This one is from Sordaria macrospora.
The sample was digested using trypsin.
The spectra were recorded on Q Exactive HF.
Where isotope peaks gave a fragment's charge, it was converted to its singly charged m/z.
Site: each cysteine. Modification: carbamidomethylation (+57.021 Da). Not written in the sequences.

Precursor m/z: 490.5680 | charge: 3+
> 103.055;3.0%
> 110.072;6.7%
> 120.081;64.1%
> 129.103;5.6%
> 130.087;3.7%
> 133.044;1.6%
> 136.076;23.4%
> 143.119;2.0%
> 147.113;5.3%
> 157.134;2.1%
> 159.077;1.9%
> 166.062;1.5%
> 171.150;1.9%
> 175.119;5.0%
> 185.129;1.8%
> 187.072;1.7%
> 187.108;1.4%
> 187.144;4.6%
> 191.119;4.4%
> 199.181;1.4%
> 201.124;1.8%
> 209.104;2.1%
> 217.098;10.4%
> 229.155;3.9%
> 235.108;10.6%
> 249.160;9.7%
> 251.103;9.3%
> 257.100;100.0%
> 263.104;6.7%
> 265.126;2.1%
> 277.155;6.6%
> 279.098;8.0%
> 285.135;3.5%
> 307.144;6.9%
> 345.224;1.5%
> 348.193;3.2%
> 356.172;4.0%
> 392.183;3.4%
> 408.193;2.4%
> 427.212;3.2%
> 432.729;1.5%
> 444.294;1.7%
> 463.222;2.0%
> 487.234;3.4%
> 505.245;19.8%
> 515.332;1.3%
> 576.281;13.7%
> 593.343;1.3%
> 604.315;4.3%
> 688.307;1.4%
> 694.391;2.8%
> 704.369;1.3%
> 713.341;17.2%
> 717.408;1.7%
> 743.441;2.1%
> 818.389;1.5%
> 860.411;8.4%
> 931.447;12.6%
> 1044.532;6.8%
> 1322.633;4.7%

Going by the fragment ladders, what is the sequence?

With a charge of 3+, the precursor at m/z 490.5680 amounts to 1468.682 Da as a neutral molecule.

Stepping through the y ions from the C-terminus, beginning from water plus a proton (19.018):
y1 147.113: +128.095 = K
y2 307.144: +160.031 = C(+57.02)
y3 408.193: +101.049 = T
y4 505.245: +97.052 = P
y5 576.281: +71.036 = A
y6 713.341: +137.060 = H
y7 860.411: +147.070 = F
y8 931.447: +71.036 = A
y9 1044.532: +113.085 = L/I
y11 1322.633: +278.101 = a gap, perhaps D + Y, or F + M
Taking the last y ion from MH+ leaves 147.06 = F

What the steps support is F{278.101}LAFHAPTCK; they leave the rest open. I and L are not distinguished.

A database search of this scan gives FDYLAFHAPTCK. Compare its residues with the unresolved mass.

Gap 278.101 -> DY (278.090)
The peptide's calculated mass is 1468.681 Da.

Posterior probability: 99%
Annotated peaks: 110.072 = imm. H, 120.081 = imm. F, 129.103 = y1-H2O, 130.087 = y1-NH3, 133.044 = imm. C(cam), 136.076 = imm. Y, 147.113 = y1, 157.134 = internal LA-CO, 185.129 = internal LA, 209.104 = internal HA, 235.108 = a2, 249.160 = internal YL-CO, 251.103 = internal DY-CO, 263.104 = b2, 277.155 = internal YL, 279.098 = internal DY, 285.135 = internal FH, 307.144 = y2, 348.193 = internal YLA, 356.172 = internal AFH, 392.183 = internal DYL, 408.193 = y3, 427.212 = internal AFHA, 463.222 = internal DYLA, 487.234 = y4-H2O, 505.245 = y4, 576.281 = y5, 713.341 = y6, 860.411 = y7, 931.447 = y8, 1044.532 = y9, 1322.633 = y11